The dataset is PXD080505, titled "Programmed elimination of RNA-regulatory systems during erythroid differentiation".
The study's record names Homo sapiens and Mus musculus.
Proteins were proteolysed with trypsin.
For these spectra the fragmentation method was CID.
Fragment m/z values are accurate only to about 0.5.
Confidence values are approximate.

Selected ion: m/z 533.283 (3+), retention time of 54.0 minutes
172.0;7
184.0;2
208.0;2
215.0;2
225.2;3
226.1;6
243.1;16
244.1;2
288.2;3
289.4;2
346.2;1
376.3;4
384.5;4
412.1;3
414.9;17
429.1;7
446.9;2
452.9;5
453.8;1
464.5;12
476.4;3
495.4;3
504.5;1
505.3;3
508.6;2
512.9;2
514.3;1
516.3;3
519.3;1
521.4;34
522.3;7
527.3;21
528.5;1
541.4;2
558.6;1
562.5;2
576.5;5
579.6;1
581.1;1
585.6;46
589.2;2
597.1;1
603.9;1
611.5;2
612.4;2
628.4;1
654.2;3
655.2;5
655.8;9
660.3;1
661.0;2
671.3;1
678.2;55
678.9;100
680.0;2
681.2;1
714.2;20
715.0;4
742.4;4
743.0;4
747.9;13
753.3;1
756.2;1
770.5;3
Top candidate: NGAWEIVHWEK[TMT6plex]
Conf.: very high
Calculated monoisotopic mass: 1596.8252 Da | Share of listed intensity explained: 45% | Backbone bonds with an ion: 7 of 10 | Neutral mass: 1596.827 Da
Identified fragments:
172.0	b(2)
226.1	b(3)-NH3
243.1	b(3)
376.3	y(1)
412.1	b(4)-NH3
414.9	y(4)++
429.1	b(4)
464.5	y(5)++
505.3	y(2)
527.3	p-H2O+++
585.6	y(7)++
678.2	y(8)++
714.2	y(9)++